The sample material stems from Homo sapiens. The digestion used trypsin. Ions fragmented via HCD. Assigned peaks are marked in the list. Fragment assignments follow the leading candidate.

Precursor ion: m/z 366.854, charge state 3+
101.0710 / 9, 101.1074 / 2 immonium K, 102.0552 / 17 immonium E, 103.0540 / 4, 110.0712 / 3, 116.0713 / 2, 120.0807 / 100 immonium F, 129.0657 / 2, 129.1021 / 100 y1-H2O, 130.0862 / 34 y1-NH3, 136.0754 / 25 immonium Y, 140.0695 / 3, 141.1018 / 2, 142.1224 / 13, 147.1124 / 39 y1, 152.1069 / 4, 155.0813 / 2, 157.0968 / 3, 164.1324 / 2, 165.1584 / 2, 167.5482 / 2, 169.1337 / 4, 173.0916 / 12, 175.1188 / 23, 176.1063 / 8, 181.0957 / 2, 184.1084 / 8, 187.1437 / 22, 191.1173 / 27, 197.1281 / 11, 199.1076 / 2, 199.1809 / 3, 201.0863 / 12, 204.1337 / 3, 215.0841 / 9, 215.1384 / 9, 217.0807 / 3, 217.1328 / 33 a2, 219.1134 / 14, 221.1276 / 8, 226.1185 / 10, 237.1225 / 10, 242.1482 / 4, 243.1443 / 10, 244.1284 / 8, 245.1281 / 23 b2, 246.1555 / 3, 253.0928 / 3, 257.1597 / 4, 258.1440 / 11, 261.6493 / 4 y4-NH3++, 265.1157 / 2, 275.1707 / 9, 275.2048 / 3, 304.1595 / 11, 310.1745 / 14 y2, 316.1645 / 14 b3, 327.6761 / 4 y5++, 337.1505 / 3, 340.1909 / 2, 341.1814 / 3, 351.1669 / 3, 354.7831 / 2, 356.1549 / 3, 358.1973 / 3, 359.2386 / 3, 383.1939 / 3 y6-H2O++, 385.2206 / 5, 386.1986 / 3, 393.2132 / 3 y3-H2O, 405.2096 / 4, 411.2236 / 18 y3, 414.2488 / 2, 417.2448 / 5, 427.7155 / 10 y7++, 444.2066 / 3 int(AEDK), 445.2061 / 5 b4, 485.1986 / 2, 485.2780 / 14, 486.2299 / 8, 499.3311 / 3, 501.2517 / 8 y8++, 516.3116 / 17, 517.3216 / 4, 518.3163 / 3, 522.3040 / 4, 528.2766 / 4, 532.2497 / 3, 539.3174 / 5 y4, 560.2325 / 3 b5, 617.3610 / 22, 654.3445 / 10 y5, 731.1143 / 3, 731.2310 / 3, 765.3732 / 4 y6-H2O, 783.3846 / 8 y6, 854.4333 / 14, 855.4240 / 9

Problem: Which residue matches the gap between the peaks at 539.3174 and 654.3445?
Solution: Delta = 115.0271; match: aspartate (D) (residue mass 115.0269).

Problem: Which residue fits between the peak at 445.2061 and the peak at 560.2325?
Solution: The step is 115.0264; aspartate (D) has residue mass 115.0269 and matches it.

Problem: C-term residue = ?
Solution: Lysine, i.e. K.

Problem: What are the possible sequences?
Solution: PFAEDKTYK
Confidence in the match: 0.99

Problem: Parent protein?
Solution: Mitochondrial antiviral-signaling protein (MAVS, Q7Z434), residues 2 to 10.

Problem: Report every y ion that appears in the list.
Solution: y1, y2, y3, y4, y5, y6, y7 and y8.

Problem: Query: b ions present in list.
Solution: b2, b3, b4 and b5.